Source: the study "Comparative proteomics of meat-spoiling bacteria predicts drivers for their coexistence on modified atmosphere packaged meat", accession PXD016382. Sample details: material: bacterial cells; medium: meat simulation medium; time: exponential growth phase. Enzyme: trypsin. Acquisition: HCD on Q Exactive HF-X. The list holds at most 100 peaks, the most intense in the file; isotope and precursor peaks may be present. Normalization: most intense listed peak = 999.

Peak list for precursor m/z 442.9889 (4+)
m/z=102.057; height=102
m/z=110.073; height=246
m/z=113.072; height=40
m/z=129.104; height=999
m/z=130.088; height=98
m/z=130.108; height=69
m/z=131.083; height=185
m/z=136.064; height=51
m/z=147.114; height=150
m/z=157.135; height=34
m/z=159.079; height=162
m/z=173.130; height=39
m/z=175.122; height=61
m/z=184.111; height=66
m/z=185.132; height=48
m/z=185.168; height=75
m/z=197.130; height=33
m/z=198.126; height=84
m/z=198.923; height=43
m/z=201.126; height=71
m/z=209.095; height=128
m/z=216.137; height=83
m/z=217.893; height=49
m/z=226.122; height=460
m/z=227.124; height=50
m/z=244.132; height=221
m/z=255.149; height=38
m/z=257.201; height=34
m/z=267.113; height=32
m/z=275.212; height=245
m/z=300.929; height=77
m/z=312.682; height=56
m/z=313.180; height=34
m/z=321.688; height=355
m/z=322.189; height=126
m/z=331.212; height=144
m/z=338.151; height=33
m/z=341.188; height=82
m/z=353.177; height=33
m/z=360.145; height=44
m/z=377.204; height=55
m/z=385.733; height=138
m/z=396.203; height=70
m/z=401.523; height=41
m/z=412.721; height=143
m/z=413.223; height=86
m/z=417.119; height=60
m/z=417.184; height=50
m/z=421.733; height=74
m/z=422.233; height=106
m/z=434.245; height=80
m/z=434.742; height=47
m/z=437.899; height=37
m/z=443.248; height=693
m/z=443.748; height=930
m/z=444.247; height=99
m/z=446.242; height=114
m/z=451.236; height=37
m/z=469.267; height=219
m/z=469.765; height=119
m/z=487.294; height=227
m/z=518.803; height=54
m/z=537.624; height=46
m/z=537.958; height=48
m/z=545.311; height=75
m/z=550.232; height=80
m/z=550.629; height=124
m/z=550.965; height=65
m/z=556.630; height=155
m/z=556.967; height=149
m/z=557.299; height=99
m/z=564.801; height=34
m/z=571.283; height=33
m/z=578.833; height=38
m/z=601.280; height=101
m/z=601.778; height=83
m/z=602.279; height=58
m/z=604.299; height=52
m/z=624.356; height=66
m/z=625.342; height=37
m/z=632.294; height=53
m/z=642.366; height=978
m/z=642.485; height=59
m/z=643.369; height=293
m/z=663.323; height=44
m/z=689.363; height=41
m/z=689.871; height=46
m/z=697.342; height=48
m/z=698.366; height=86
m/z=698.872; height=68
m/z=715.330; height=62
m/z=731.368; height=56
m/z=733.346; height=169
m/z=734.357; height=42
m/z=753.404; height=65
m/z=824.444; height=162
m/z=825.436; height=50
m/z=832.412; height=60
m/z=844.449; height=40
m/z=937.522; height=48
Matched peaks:
147.11 y1 +K
275.21 y2 +K
487.29 y4 +PD
624.36 y5 +H
312.68 y5++
753.40 y6 +E
377.20 y6++
824.44 y7 +A
412.72 y7++
937.52 y8 +I
469.27 y8++
313.18 y8+++
518.80 y9++ +V
698.37 y12++ +TEE
537.62 y14+++ +SK
556.63 y15+++ +G
159.08 b2 +TG
604.30 b6
733.35 b7 +E
832.41 b8 +V
129.10 y1-H2O
130.09 y1-NH3
257.20 y2-H2O
689.36 y12-H2O++
825.44 y15-H2O++
715.33 b7-H2O
131.08 a2
338.15 int(AEH)
341.19 int(PDK)
360.15 int(TEE)
451.24 int(IAEH)
102.06 immonium E
110.07 immonium H
130.11 y1-H2O isotope
413.22 y7++ isotope
469.77 y8++ isotope
537.96 y14+++ isotope
556.97 y15+++ isotope
557.30 y15+++ 2nd isotope
689.87 y12-H2O++ isotope
698.87 y12++ isotope
Best hit: TGSKTEEVIAEHPDKK - 0.99
PTMs: none; Chemical formula: C75H125N21O28; Calculated monoisotopic mass: 1767.9003 Da; Explained intensity: 40%; Bonds covered: 12 of 15; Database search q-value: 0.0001; Protein: 6-phosphogluconate dehydrogenase, decarboxylating (gndA, A0AAW9K7Q2); Protein's organism: Carnobacterium maltaromaticum